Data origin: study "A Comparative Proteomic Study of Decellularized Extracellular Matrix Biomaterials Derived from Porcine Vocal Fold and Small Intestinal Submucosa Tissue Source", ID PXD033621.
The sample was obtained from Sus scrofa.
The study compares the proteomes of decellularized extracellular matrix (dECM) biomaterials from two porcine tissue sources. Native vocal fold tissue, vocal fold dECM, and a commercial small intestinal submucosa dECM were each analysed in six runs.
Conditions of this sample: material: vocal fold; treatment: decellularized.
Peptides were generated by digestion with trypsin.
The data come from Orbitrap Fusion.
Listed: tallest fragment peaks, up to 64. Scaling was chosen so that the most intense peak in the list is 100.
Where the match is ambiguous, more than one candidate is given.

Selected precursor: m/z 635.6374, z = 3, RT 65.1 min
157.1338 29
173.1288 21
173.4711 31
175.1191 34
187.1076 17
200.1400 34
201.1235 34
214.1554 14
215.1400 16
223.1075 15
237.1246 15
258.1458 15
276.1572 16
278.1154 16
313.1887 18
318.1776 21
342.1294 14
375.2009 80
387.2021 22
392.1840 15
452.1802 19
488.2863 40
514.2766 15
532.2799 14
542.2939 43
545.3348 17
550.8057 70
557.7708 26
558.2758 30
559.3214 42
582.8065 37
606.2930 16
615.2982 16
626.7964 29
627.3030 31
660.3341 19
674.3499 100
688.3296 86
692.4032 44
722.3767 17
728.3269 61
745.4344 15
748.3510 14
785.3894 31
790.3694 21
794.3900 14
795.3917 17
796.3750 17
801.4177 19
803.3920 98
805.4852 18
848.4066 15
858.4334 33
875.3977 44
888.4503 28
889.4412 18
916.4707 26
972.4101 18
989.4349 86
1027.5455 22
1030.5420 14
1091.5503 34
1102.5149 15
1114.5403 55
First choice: KPNTDDGFNLEDALGGGGK 0.99
Molecular formula: C80H125N23O31
Calculated monoisotopic mass: 1903.8912 Da
Error: -0.4 ppm
Share of listed intensity explained: 38%
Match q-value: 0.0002
Order not fixed by the main ion series: K1-G7, G16-K19
Matched peaks: y2-NH3 = 187.1076, y4 = 318.1776, y5 = 375.2009, y6 = 488.2863, y7-NH3 = 542.2939, y7 = 559.3214, y8 = 674.3499, b7 = 728.3269, y9-H2O = 785.3894, y9 = 803.3920, b8 = 875.3977, y10 = 916.4707, b9-NH3 = 972.4101, b9 = 989.4349, b10 = 1102.5149